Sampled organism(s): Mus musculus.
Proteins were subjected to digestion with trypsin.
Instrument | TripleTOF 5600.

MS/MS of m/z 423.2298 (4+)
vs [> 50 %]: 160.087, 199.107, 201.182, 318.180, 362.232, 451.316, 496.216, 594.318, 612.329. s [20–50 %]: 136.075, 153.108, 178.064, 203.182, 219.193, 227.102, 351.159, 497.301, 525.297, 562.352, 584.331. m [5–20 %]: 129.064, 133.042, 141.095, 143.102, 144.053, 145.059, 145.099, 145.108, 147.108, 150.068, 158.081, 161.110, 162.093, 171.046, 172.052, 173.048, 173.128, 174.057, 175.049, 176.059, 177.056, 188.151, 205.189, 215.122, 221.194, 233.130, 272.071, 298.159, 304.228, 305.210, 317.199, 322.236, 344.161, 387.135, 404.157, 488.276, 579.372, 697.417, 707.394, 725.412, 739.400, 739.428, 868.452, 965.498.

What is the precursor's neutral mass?
Taking the proton mass 1.00728 off the m/z and then multiplying by 4 gives 1688.890 Da.

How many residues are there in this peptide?
It has 9 residues.

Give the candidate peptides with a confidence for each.
1. [iTRAQ8plex]-GYSIPEC[Carbamidomethyl]QK[iTRAQ8plex]: 99%

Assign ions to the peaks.
451.316  y1
579.372  y2
739.400  y3
868.452  y4
965.498  y5
362.232  b1
525.297  b2
612.329  b3
725.412  b4
562.352  y2-NH3
594.318  b3-H2O
707.394  b4-H2O
497.301  a2
584.331  a3
697.417  a4
133.042  Imm-C(cam)
136.075  Imm-Y
305.210  whole tag

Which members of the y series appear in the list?
y1, y2, y3, y4 and y5.

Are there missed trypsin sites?
No missed cleavages.

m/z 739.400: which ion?
Identity of m/z 739.400: y3 - the last 3 residues (CQK), charge 1+.

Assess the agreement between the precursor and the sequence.
Calculated m/z: 423.2327; error: -6.9 ppm.